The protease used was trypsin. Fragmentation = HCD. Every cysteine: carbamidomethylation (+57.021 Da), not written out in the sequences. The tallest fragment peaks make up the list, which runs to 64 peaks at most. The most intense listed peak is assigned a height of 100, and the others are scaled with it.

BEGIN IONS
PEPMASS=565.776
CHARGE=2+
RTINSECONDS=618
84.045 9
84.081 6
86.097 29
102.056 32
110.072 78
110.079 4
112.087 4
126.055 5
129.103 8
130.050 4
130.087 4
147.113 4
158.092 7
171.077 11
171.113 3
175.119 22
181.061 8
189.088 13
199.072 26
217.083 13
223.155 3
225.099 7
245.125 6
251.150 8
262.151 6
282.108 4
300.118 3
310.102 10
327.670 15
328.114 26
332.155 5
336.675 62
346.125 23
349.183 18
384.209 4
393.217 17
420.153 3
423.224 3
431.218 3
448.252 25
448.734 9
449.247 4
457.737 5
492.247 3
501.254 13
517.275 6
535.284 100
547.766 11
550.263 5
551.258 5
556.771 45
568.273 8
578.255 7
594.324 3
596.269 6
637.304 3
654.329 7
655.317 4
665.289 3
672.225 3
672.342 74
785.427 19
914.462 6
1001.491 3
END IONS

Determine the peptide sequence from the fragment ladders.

The 2+ precursor ion, m/z 565.776, has neutral mass 1129.537 Da.

The y-ion series, read from the C-terminus, with a start of 19.018 (water plus a proton):
y1 175.119: +156.101 = R
y2 262.151: +87.032 = S
y3 349.183: +87.032 = S
y4 448.252: +99.069 = V
y5 535.284: +87.032 = S
y6 672.342: +137.058 = H
y7 785.427: +113.085 = L/I
y8 914.462: +129.035 = E
What remains between the final y ion and the whole peptide (MH+)? 216.08 = possibly D + T, or E + S (order not shown)

The b ions, taken from the N-terminus, build up from a proton (1.007):
b2 217.083: +216.076 = possibly D + T, or E + S (order not shown)
b3 346.125: +129.042 = E
b5 596.269: +250.144 = possibly H + L/I (order not shown)

Putting the steps together: [gap 216.076]ELHSVSSR. This is not a full sequence. L is written for L/I.

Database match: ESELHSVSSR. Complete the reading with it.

Gap 216.076 -> ES (216.075)
Calculated mass 1129.536 Da; observed 1129.537 Da.

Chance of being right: 99%
Fragment matches: y1 (175.119); y2 (262.151); y3 (349.183); y4 (448.252); y5 (535.284); y6 (672.342); y6²⁺ (336.675); y7 (785.427); y7²⁺ (393.217); y8 (914.462); y8²⁺ (457.737); y9²⁺ (501.254); b2 (217.083); b3 (346.125); b5 (596.269); y1-NH3 (158.092); y2-NH3 (245.125); y3-NH3 (332.155); y5-H2O (517.275); y6-H2O (654.329); y6-NH3 (655.317); y6-H2O²⁺ (327.670); y7-H2O²⁺ (384.209); y8-H2O²⁺ (448.734); y9-H2O²⁺ (492.247); b2-H2O (199.072); b3-H2O (328.114); b5-H2O (578.255); b6-H2O (665.289); a1 (102.056); a2 (189.088); a5 (568.273); prec-H2O²⁺ (556.771); internal-LH-CO (223.155); internal-HS (225.099); internal-LH (251.150); Imm-E-H2O (84.045); Imm-L/I (86.097); Imm-H (110.072); Imm-R-NH3 (112.087)